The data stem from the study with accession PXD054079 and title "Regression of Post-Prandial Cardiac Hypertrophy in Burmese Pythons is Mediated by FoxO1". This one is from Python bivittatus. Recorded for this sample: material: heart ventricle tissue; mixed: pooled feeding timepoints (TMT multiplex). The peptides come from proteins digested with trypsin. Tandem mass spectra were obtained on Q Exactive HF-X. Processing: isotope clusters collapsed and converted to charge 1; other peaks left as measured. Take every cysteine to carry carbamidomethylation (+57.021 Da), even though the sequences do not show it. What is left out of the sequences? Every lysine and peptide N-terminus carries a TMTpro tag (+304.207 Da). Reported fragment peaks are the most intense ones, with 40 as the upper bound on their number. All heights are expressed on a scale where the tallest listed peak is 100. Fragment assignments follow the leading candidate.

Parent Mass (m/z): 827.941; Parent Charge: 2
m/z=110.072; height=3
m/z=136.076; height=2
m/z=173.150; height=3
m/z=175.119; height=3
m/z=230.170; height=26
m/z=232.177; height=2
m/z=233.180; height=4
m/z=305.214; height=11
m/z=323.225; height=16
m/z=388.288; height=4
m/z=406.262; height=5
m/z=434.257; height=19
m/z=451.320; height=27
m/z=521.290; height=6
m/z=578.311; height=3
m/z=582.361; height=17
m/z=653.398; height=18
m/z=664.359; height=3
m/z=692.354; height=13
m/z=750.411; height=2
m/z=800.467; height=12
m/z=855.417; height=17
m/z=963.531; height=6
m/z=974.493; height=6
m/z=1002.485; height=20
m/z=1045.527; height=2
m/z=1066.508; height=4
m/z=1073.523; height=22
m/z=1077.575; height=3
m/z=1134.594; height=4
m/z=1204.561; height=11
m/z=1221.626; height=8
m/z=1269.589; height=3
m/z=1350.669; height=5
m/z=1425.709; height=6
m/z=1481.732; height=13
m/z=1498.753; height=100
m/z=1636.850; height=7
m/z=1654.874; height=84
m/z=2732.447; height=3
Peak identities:
- imm. Y, 136.076
- whole tag, 305.214
- a1, 406.262
- b1, 434.257
- y1, 451.320
- b2, 521.290
- b3, 578.311
- y2, 582.361
- y3, 653.398
- a4, 664.359
- b4, 692.354
- y4, 800.467
- b5, 855.417
- y5, 963.531
- a6, 974.493
- b6, 1002.485
- a7, 1045.527
- b7, 1073.523
- y6, 1077.575
- y7, 1134.594
- b8, 1204.561
- y8, 1221.626
- p, 1654.874
Matches:
1) ESGNYFAMK: 0.99
Modifications: only the fixed ones
Molecular formula: C62[13C]14H117N13[15N]4O21S
Calculated monoisotopic mass: 1653.8682 Da
Bond coverage: 8 of 8
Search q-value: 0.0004
From protein: cAMP-dependent protein kinase catalytic subunit alpha (LOC103052934, A0A9F5N463)
Position in protein: 52-60
Protein's organism: Python bivittatus
Observed mass: 1653.867 Da